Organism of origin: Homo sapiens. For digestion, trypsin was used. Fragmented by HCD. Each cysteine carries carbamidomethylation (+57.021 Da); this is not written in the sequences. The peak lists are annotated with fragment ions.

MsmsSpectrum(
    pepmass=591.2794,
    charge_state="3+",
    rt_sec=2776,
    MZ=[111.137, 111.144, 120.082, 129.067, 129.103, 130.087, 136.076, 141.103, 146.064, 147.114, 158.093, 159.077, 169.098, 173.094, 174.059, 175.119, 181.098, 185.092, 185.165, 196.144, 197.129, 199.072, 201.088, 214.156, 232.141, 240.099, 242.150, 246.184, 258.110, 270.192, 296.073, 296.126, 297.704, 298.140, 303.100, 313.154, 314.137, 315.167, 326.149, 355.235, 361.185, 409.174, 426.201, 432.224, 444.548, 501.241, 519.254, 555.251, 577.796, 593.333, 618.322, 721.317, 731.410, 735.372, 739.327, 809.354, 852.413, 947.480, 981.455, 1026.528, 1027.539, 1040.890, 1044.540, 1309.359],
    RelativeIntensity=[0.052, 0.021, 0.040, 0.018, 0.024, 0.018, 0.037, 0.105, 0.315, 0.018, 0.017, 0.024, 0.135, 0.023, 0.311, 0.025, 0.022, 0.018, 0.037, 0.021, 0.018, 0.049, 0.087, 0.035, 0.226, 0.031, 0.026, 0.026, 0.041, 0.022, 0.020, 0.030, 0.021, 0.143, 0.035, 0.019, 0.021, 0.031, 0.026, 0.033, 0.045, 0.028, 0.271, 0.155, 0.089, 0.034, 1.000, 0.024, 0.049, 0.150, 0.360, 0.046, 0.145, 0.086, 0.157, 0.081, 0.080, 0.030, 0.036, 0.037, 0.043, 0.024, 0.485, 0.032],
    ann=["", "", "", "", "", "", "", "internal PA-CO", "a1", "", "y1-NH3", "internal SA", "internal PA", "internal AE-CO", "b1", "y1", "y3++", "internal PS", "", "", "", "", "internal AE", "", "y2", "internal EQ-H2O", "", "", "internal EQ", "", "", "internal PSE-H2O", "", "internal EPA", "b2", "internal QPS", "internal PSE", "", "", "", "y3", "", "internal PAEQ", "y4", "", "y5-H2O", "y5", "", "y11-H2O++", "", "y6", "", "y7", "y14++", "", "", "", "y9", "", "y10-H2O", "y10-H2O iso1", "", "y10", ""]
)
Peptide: (ac)-MEPAEQPSELVSAEGR
Estimated probability: 0.99
Calculated monoisotopic mass: 1770.8094 Da
Explained intensity: 77%
Bond coverage: 11 of 15
Protein: Guanine nucleotide exchange factor MSS4 (RABIF, P47224)
Protein's organism: Homo sapiens
Measured neutral mass: 1770.816 Da
Residues the ladder does not order: P3-Q6, S8-E9